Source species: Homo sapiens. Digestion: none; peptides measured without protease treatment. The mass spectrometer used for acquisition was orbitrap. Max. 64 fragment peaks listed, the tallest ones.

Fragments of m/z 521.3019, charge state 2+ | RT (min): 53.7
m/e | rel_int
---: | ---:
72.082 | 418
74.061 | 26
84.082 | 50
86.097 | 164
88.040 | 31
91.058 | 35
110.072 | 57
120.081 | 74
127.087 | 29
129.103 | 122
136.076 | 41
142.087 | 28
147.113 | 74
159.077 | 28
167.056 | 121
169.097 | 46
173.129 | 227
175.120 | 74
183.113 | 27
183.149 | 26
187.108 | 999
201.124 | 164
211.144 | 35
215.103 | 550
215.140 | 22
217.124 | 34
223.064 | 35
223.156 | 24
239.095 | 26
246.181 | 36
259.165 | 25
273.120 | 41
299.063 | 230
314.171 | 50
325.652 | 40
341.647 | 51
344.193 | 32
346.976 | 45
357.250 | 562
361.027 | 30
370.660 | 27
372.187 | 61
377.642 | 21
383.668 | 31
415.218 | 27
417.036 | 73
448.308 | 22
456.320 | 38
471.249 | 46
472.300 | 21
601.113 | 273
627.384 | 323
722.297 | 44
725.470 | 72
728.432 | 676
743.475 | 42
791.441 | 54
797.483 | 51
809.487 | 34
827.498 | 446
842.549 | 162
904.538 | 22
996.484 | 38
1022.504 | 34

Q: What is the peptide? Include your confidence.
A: DVVTGNVPLK (prob. 99%)

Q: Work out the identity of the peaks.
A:
- 187.11: a2
- 728.43: y7
- 357.25: y3
- 215.10: b2
- 827.50: y8
- 72.08: immonium V
- 627.38: y6
- 173.13: internal-VT-CO
- 201.12: internal-VT
- 86.10: immonium L/I
- 129.10: y1-H2O
- 147.11: y1
- 372.19: internal-VTGN
- 84.08: immonium K-NH3
- 314.17: b3
- 273.12: internal-TGN
- 456.32: y4
- 211.14: internal-PL
- 809.49: y8-H2O
- 88.04: a1
- 159.08: internal-TG
- 415.22: b4
- 183.11: internal-VT-H2O
- 74.06: immonium T
- 183.15: internal-PL-CO

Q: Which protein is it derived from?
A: Cancer/testis antigen 55 (CT55, Q8WUE5), residues 62 to 71.

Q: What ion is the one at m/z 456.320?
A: Ion: y4. m/z: 456.320. Corresponds to the last 4 residues (VPLK), charge 1+.

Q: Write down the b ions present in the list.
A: b2, b3 and b4.

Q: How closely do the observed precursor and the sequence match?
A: Computed m/z 521.3006, giving +2.5 ppm error.